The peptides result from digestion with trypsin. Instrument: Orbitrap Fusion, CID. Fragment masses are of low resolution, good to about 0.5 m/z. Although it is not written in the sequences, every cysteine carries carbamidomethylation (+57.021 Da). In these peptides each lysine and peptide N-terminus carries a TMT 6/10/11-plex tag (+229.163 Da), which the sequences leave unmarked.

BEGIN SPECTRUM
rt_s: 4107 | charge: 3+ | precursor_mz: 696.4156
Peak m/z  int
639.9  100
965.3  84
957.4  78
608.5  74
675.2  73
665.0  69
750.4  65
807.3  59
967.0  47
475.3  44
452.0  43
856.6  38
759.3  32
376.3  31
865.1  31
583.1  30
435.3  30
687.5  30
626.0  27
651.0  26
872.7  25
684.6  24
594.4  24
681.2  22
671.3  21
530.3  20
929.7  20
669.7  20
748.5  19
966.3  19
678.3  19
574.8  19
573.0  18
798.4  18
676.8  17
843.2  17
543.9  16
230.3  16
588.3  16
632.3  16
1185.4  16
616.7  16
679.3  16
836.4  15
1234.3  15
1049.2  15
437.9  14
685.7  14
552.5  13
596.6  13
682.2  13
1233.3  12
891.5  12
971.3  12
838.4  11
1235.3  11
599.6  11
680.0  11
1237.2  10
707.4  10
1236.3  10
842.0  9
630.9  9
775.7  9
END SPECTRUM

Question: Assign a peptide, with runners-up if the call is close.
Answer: EGKEPSEIGNLVK [99%]

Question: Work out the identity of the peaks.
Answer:
  376.3 y1
  452.0 b4++
  475.3 y2
  543.9 b6++
  588.3 y3
  599.6 b7-H2O++
  608.5 b7++
  665.0 b8++
  684.6 b9-H2O++ or y4-H2O
  750.4 b10++
  759.3 y5
  807.3 b11++
  836.4 y11++
  856.6 b12++
  865.1 y12++
  872.7 y6

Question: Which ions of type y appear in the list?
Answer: y1, y2, y3, y5, y6, y11 and y12.

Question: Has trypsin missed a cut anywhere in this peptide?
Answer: 1, after K3.

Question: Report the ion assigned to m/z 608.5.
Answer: The ion at m/z 608.5 is b7++, corresponding to the first 7 residues (EGKEPSE), charge 2+.